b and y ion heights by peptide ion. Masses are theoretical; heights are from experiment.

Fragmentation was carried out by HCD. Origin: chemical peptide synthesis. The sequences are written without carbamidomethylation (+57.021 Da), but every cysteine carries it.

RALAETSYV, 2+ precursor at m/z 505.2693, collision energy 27
118.086/0.25 (y1), 228.146/0.01 (b2), 271.158/0.02 (b5^2), 281.150/0.37 (y2), 321.682/0.01 (b6^2),
341.230/0.02 (b3), 365.198/0.01 (b7^2), 368.182/0.02 (y3), 412.267/0.05 (b4), 446.730/0.01 (b8^2),
469.229/0.01 (y4), 541.309/0.15 (b5), 642.357/0.17 (b6), 729.389/1.00 (b7), 892.452/0.59 (b8)

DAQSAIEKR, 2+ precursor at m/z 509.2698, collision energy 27
175.119/0.25 (y1), 187.071/0.21 (b2), 303.214/0.30 (y2), 315.130/0.26 (b3), 402.162/0.06 (b4),
416.238/0.43 (y7^2), 432.257/0.21 (y3), 451.756/0.42 (y8^2), 473.199/0.09 (b5), 545.341/0.25 (y4),
616.378/0.39 (y5), 703.410/1.00 (y6), 715.326/0.05 (b7), 831.468/0.20 (y7)

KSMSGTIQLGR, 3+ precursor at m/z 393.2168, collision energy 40
175.119/1.00 (y1), 232.140/0.25 (y2), 345.224/0.32 (y3), 347.175/0.03 (b3), 473.283/0.37 (y4),
586.367/0.03 (y5), 592.276/0.06 (b6)

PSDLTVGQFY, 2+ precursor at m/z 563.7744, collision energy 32
182.081/1.00 (y1), 300.119/0.31 (b3), 329.150/0.48 (y2), 413.203/0.16 (b4), 514.251/0.21 (b5),
613.319/0.15 (b6)

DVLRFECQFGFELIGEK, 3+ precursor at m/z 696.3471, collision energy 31
147.113/0.51 (y1), 215.103/0.30 (b2), 333.177/0.41 (y3), 446.261/0.28 (y4), 484.288/0.10 (b4),
559.345/0.24 (y5), 631.356/0.15 (b5), 688.388/0.27 (y6), 760.399/0.52 (b6), 835.456/0.31 (y7),
892.477/1.00 (y8), 920.429/0.28 (b7), 936.969/0.21 (y15^2), 1039.546/0.48 (y9), 1048.488/0.46 (b8),
1167.604/0.08 (y10), 1195.556/0.07 (b9), 1252.578/0.11 (b10)

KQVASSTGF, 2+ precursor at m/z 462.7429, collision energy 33
166.086/1.00 (y1), 214.137/0.01 (b4^2), 223.108/0.53 (y2), 257.161/0.04 (b2), 257.653/0.02 (b5^2),
324.155/0.07 (y3), 356.229/0.11 (b3), 411.187/0.02 (y4), 427.266/0.12 (b4), 498.219/0.01 (y5),
514.298/0.11 (b5), 569.257/0.01 (y6), 601.330/0.06 (b6), 702.378/0.08 (b7), 759.400/0.09 (b8)

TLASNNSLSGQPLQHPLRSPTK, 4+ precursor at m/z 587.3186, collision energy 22
147.113/0.01 (y1), 215.139/0.37 (b2), 286.176/0.06 (b3), 345.213/0.01 (y3), 373.208/0.01 (b4),
399.745/0.01 (y7^2), 425.251/0.14 (y11^3), 432.245/0.01 (y4), 467.937/0.01 (y12^3), 468.275/0.02 (y8^2),
486.944/0.03 (y13^3), 515.955/0.15 (y14^3), 532.304/0.02 (y9^2), 553.649/0.06 (y15^3), 582.660/0.02 (y16^3),
588.846/0.02 (y10^2), 601.294/0.08 (b6), 620.674/0.01 (y17^3), 637.372/0.88 (y11^2), 658.689/0.02 (y18^3),
687.699/0.06 (y19^3), 688.326/0.18 (b7), 700.371/0.03 (b20^3), 701.402/0.07 (y12^2), 711.378/0.44 (y20^3),
729.912/0.32 (y13^2), 749.073/0.01 (y21^3), 773.428/1.00 (y14^2), 798.483/0.01 (y7), 801.410/0.04 (b8),
829.970/0.20 (y15^2), 873.487/0.06 (y16^2), 888.442/0.02 (b9), 930.508/0.02 (y17^2), 945.464/0.01 (b10),
987.529/0.01 (y18^2), 1073.522/0.01 (b11)

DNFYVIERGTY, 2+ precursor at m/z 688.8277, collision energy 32
182.081/0.09 (y1), 230.077/1.00 (b2), 340.150/0.01 (y3), 377.146/0.47 (b3), 496.251/0.11 (y4),
540.209/0.09 (b4), 625.294/0.22 (y5), 639.277/0.03 (b5), 738.378/0.66 (y6), 837.446/0.77 (y7),
1000.510/0.51 (y8), 1037.505/0.03 (b8), 1094.526/0.01 (b9), 1147.578/0.11 (y9), 1195.574/0.02 (b10)

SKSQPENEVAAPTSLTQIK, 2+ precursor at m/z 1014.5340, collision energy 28
147.113/0.03 (y1), 216.134/0.10 (b2), 260.197/0.10 (y2), 303.166/0.02 (b3), 388.255/0.09 (y3),
431.225/0.46 (b4), 489.303/0.15 (y4), 602.387/0.05 (y5), 657.320/0.10 (b6), 689.419/0.06 (y6),
713.844/0.01 (b14^2), 770.386/0.04 (b15^2), 771.363/0.07 (b7), 790.467/0.01 (y7), 799.425/0.24 (y15^2),
820.910/0.06 (b16^2), 863.455/0.06 (y16^2), 884.939/0.09 (b17^2), 887.520/1.00 (y8), 900.406/0.14 (b8),
906.971/0.07 (y17^2), 941.481/0.16 (b18^2), 958.557/0.46 (y9), 971.018/0.02 (y18^2), 999.474/0.27 (b9),
1029.594/0.50 (y10), 1070.511/0.25 (b10), 1128.662/0.27 (y11), 1141.548/0.55 (b11), 1257.705/0.12 (y12),
1339.649/0.04 (b13), 1371.748/0.11 (y13), 1426.681/0.01 (b14), 1500.790/0.02 (y14), 1539.765/0.04 (b15),
1597.843/0.49 (y15), 1640.813/0.02 (b16)

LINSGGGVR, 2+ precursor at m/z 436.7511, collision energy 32
175.119/0.05 (y1), 227.175/0.11 (b2), 266.646/0.01 (y6^2), 274.187/0.01 (y2), 323.667/0.01 (y7^2),
331.209/0.01 (y3), 341.218/0.01 (b3), 380.209/0.01 (y8^2), 388.230/0.03 (y4), 445.252/0.12 (y5),
532.284/0.20 (y6), 646.327/1.00 (y7), 759.411/0.08 (y8)

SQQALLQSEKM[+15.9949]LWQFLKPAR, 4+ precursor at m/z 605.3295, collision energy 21
216.098/0.41 (b2), 343.209/0.01 (y3), 344.156/0.09 (b3), 415.194/0.03 (b4), 523.301/0.01 (y8^2),
528.278/0.02 (b5), 593.319/0.05 (y14^3), 631.013/0.10 (y15^3), 641.362/0.02 (b6), 668.708/0.14 (y16^3),
692.387/0.34 (y17^3), 735.073/1.00 (y18^3)

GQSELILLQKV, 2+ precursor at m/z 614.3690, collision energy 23
118.086/0.14 (y1), 186.087/0.55 (b2), 246.181/0.39 (y2), 273.119/0.14 (b3), 374.240/0.22 (y3),
402.162/0.07 (b4), 487.324/0.35 (y4), 515.246/0.16 (b5), 521.829/0.04 (y9^2), 600.408/0.49 (y5),
628.330/0.33 (b6), 713.492/0.37 (y6), 741.414/0.16 (b7), 826.576/0.25 (y7), 854.498/0.18 (b8),
955.619/0.18 (y8), 982.557/0.19 (b9), 1042.651/1.00 (y9)